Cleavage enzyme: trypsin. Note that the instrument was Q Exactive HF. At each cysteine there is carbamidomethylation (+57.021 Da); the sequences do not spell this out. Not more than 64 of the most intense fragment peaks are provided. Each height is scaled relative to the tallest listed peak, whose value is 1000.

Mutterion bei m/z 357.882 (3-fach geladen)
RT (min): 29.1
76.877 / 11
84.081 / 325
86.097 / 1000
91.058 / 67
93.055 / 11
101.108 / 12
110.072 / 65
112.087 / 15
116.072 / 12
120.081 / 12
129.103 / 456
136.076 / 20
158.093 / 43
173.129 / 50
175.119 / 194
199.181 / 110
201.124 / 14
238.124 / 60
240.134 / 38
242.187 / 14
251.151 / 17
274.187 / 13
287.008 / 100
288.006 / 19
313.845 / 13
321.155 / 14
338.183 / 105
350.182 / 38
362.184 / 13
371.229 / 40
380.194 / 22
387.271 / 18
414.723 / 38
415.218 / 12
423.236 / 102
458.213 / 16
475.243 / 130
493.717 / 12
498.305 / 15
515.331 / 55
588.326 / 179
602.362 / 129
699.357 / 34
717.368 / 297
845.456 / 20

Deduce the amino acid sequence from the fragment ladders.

The precursor's neutral mass is 1070.624 Da, given m/z 357.882 and charge 3+.

y series, read from the C-terminus, beginning at water plus a proton (19.018):
y1 175.119: +156.101 = R
y2 338.183: +163.064 = Y
y3 475.243: +137.060 = H
y4 588.326: +113.083 = L/I
y5 717.368: +129.042 = E
y6 845.456: +128.088 = K
MH+ exceeds the last y ion by 226.18, corresponding to a mass that would fit L/I + L/I

Together the steps give <gap 226.18>KELHYR, with each open stretch written as its mass. Any L could be I.

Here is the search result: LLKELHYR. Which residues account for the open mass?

- LL: calculated 226.168, observed 226.18
Total: 1070.624 Da calculated, 1070.624 Da from the precursor.

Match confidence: 99%
Fragment ions:
ion	m/z
y(1)	175.12
y(2)	338.18
y(3)	475.24
y(3)++	238.12
y(4)	588.33
y(5)	717.37
y(6)	845.46
y(6)++	423.24
y(1)-NH3	158.09
y(2)-NH3	321.16
y(3)-NH3	458.21
y(5)-H2O	699.36
y(5)-H2O++	350.18
y(6)-NH3++	414.72
a(2)	199.18
internal LK	242.19
internal LH	251.15
internal ELH-H2O	362.18
internal LKE	371.23
internal ELH	380.19
imm. K-NH3	84.08
imm. L/I	86.10
imm. K	101.11
imm. H	110.07
imm. R-NH3	112.09
imm. Y	136.08